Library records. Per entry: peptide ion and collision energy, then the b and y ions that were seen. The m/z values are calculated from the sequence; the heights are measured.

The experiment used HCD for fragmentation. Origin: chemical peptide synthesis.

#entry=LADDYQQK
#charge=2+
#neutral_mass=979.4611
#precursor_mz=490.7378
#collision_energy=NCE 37
mz  I  Ion
147.1128  22  y1
185.1284  83  b2
275.1714  78  y2
300.1554  10  b3
403.2299  27  y3
415.1823  6  b4
566.2933  74  y4
578.2457  1  b5
681.3203  48  y5
796.3472  100  y6
867.3843  94  y7

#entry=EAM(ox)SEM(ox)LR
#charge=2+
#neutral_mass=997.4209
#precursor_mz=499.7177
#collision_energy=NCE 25
mz  I  Ion
175.1190  14  y1
201.0870  9  b2
288.2030  20  y2
326.1602  2  y5^2+
348.1224  6  b3
399.6779  53  y6^2+
435.1964  11  y7^2+
435.2384  34  y3
564.2810  30  y4
651.3130  100  y5
798.3484  17  y6

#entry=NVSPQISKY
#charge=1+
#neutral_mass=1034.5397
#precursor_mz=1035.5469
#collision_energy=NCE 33
mz  I  Ion
214.1186  19  b2
301.1506  15  b3
310.1761  8  y2
397.2082  14  y3
510.2922  19  y4
526.2620  24  b5
638.3508  4  y5
639.3461  22  b6
726.3781  9  b7
735.4036  100  y6
822.4356  34  y7
854.4730  4  b8
921.5040  4  y8